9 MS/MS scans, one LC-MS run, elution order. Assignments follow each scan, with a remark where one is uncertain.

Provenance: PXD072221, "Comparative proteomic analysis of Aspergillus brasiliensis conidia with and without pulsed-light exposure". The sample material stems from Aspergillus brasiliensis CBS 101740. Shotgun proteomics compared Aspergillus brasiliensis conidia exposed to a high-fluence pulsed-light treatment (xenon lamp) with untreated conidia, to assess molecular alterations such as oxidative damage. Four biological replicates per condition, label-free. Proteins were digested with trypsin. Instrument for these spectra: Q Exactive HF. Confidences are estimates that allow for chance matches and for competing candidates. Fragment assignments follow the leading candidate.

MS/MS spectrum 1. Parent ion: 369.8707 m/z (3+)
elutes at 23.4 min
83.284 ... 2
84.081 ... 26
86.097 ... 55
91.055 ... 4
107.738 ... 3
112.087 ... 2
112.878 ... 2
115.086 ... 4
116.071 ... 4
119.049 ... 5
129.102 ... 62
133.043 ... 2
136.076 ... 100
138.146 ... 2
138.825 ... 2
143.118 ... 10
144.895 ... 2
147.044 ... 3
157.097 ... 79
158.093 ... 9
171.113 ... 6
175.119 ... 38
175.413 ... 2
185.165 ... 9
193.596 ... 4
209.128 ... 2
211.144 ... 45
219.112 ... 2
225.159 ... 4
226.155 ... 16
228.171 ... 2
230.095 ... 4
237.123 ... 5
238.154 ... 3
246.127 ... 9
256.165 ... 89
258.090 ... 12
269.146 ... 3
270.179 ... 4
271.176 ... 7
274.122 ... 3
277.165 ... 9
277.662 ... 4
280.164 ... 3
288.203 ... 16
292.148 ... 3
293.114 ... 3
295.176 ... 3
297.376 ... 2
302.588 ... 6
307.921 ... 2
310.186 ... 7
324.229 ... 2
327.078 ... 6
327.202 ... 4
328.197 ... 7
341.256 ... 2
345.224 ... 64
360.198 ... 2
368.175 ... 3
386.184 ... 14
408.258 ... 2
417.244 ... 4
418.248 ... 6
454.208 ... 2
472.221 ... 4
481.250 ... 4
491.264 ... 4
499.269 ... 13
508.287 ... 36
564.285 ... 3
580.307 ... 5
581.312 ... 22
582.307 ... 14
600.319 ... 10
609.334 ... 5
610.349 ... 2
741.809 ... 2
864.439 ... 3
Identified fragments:
* 175.119 = y1 +R
* 288.203 = y2 +L
* 345.224 = y3 +G
* 508.287 = y4 +Y
* 609.334 = y5 +T
* 226.155 = b2 +KP
* 386.184 = b3 +C[Carbamidomethyl]
* 193.596 = b3^2+
* 499.269 = b4 +L
* 600.319 = b5 +T
* 158.093 = y1-17
* 271.176 = y2-17
* 328.197 = y3-17
* 491.264 = y4-17
* 864.439 = y7-18
* 209.128 = b2-17
* 368.175 = b3-18
* 582.307 = b5-18
* 292.148 = b5-17^2+
* 143.118 = internal GL-28
* 171.113 = internal GL
* 230.095 = internal PC[Carbamidomethyl]-28
* 246.127 = internal C[Carbamidomethyl]L-28
* 258.090 = internal PC[Carbamidomethyl]
* 274.122 = internal C[Carbamidomethyl]L
* 472.221 = internal PC[Carbamidomethyl]LT
* 84.081 = immonium K-17
* 86.097 = immonium L/I
* 112.087 = immonium R-17
* 133.043 = immonium C(cam)
* 136.076 = immonium Y
Best candidate: KPC[Carbamidomethyl]LTYGLR
Conf.: almost certain, 99%
Precursor error: -0.3 ppm
Protein: Peptidase M20 dimerisation domain-containing protein (ASPBRDRAFT_37634, A0A1L9V3I0)
Residues: 203-211
Precursor neutral mass: 1106.590 Da

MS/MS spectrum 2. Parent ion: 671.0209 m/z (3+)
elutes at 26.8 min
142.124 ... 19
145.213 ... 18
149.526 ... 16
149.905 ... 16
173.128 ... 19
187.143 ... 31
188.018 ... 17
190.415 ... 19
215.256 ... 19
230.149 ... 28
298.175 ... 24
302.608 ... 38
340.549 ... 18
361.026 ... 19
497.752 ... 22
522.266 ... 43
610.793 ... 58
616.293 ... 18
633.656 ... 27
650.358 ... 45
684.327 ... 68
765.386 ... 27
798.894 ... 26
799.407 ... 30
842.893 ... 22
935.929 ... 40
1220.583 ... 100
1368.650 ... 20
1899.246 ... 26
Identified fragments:
* 522.266 = y4
* 650.358 = y5 +K
* 765.386 = y6 +N[Deamidated]
* 497.752 = y8^2+ +TQ
* 1220.583 = y10 +PE
* 610.793 = y10^2+
* 684.327 = y11^2+ +F
* 798.894 = y13^2+ +TK
* 298.175 = b3-18
* 187.143 = a2
* 230.149 = internal TK
Best candidate: LTTVTKFPETQN[Deamidated]KPYSR
Conf.: highly likely, 90%
Precursor error: -0.7 ppm
Protein: 6-methylsalicylate decarboxylase (ASPBRDRAFT_119215, A0A1L9URW6)
Residues: 219-235
Precursor neutral mass: 2010.041 Da

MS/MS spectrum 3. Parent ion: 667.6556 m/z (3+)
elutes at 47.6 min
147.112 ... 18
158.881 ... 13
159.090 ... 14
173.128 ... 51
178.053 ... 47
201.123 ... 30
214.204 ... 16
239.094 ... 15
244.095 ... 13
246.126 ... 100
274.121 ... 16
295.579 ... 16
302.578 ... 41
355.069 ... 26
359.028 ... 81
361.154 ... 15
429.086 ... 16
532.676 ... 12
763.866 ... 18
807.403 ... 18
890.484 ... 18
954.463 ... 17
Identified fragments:
* 147.112 = y1 +K
* 807.403 = y6
* 954.463 = y7 +F
* 763.866 = y13^2+
* 274.121 = b2 +C[Carbamidomethyl]L
* 361.154 = b3 +S
* 246.126 = a2
Best candidate: C[Carbamidomethyl]LSLAGDDLTFEQM[Oxidation]QKK isolated at M+1
Conf.: highly likely, 90%
Protein: NmrA-like domain-containing protein (ASPBRDRAFT_36380, A0A1L9UZN0)
Residues: 132-148
Precursor neutral mass: 1999.945 Da (M+1 peak)

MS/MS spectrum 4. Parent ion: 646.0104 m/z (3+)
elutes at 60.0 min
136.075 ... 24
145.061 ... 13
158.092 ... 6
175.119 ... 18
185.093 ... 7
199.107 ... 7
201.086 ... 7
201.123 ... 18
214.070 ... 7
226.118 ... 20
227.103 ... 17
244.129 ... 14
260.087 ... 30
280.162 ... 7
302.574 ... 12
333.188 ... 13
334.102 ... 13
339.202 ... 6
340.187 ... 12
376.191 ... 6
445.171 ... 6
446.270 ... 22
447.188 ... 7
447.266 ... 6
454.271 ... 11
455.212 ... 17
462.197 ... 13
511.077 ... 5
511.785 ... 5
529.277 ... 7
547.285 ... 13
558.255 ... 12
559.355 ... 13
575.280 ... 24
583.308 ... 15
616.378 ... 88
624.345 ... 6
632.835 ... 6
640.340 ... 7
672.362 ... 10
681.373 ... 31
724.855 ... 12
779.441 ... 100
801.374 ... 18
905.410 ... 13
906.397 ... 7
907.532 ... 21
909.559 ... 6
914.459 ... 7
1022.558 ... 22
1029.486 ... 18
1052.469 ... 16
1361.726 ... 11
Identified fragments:
* 175.119 = y1 +R
* 333.188 = y3 +SA
* 446.270 = y4 +I
* 559.355 = y5 +I
* 616.378 = y6 +G
* 779.441 = y7 +Y
* 907.532 = y8 +K
* 454.271 = y8^2+
* 1022.558 = y9 +D
* 511.785 = y9^2+
* 1361.726 = y12 +PEL
* 681.373 = y12^2+
* 462.197 = b3 +KW[Dioxidation]D
* 575.280 = b4 +I
* 801.374 = b6 +PE
* 914.459 = b7 +L
* 1029.486 = b8 +D
* 158.092 = y1-17
* 672.362 = y12-18^2+
* 445.171 = b3-17
* 558.255 = b4-17
* 547.285 = a4
* 640.340 = precursor-17^3+
* 199.107 = internal PE-28
* 201.123 = internal IS
* 227.103 = internal PE
* 244.129 = internal DK
* 334.102 = internal W[Dioxidation]D
* 340.187 = internal IPE
* 447.188 = internal W[Dioxidation]DI
* 455.212 = internal DIPE
* 583.308 = internal PELDK
* 136.075 = immonium Y
Best candidate: KW[Dioxidation]DIPELDKYGIISAR
Conf.: highly likely, 90%
Precursor error: -0.4 ppm
Protein: Phosphatidylserine decarboxylase (ASPBRDRAFT_49221, A0A1L9U396)
Residues: 31-46
Precursor neutral mass: 1935.009 Da

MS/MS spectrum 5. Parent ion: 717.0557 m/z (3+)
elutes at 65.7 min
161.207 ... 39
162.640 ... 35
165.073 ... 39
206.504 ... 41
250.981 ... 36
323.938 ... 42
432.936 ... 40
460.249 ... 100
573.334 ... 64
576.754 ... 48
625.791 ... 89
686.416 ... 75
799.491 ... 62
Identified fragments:
* 460.249 = y4
* 573.334 = y5 +L
* 686.416 = y6 +L
* 799.491 = y7 +L
* 625.791 = b12^2+
Best candidate: VPM[Oxidation]DGNHISSPVVLLLPTSR isolated at M+1
Conf.: highly likely, 85%
Protein: Glucose-methanol-choline oxidoreductase N-terminal domain-containing protein (ASPBRDRAFT_37016, A0A1L9V1G5)
Residues: 375-394
Precursor neutral mass: 2148.145 Da (M+1 peak)

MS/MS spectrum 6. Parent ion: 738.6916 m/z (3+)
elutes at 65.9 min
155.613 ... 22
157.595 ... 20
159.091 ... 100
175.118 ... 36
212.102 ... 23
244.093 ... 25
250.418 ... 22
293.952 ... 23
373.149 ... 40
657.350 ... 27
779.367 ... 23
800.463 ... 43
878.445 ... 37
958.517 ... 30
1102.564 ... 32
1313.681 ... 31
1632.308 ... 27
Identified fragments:
* 175.118 = y1 +R
* 800.463 = y7
* 958.517 = y9 +SA
* 1102.564 = y11 +SG
* 1313.681 = y13 +PN
* 657.350 = y13^2+
* 373.149 = b3 +DAW
* 212.102 = internal PN
* 244.093 = internal NE
* 159.091 = immonium W
Best candidate: DAWVAGGAGDPNSGSAALNEVVR isolated at M+1
Conf.: highly likely, 90%
Protein: Peptidase M28 domain-containing protein (ASPBRDRAFT_44760, A0A1L9UFV9)
Residues: 424-446
Precursor neutral mass: 2213.053 Da (M+1 peak)

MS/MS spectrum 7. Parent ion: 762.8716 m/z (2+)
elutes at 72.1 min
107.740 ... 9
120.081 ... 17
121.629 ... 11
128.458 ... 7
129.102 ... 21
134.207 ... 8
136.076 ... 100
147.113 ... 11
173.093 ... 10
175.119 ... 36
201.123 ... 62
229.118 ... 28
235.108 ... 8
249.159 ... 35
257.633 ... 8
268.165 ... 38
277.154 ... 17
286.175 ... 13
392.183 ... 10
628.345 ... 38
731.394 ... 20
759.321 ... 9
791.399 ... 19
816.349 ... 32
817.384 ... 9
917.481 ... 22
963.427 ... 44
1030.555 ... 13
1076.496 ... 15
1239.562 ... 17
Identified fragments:
* 147.113 = y1 +K
* 759.321 = y6
* 816.349 = y7 +G
* 963.427 = y8 +F
* 1076.496 = y9 +L
* 1239.562 = y10 +Y
* 173.093 = b2 +AT
* 286.175 = b3 +I
* 129.102 = y1-18
* 268.165 = b3-18
* 249.159 = internal IY-28
* 277.154 = internal IY
* 120.081 = immonium F
* 136.076 = immonium Y
Best candidate: ATIYLFGSM[Dioxidation]FNTK
Conf.: highly likely, 85%
Precursor error: -2.9 ppm
Protein: LTD domain-containing protein (ASPBRDRAFT_61553, A0A1L9V2F2)
Residues: 166-178
Precursor neutral mass: 1523.729 Da

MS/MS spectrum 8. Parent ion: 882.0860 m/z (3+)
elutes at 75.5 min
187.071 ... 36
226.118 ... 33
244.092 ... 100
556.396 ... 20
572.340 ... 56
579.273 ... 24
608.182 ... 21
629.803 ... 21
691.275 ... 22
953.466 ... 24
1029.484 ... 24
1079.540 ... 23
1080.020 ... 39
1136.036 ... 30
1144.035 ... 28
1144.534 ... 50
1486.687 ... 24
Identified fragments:
* 572.340 = y5
* 1144.035 = y18^2+
* 187.071 = b2 +DA
* 244.092 = b3 +G
* 953.466 = y15-18^2+
* 226.118 = internal PQ
* 1144.534 = y18^2+ isotope
Best candidate: DAGIEFSEVRYPYDENWPQISK isolated at M+1
Conf.: about even, 50%
Next best: DAGIEFSEVRYPYDEN[Deamidated]WPQISK (less likely, 10%)
Precursor neutral mass: 2643.236 Da (M+1 peak)

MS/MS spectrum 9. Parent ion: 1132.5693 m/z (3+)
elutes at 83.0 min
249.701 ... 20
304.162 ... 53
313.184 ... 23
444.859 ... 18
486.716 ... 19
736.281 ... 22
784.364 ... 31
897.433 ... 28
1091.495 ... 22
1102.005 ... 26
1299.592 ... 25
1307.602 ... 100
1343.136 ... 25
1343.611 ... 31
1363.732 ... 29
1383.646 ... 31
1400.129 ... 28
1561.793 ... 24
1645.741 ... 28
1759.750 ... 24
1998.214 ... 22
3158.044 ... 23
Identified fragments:
* 304.162 = y2 +ER
* 784.364 = y6
* 1307.602 = y23^2+
* 1343.136 = y24^2+ +A
Best candidate: VLAQALLAPGNGSPEDTAQFSKWDIFFADER isolated at M+2
Conf.: about even, 60%
Precursor neutral mass: 3394.686 Da (M+2 peak)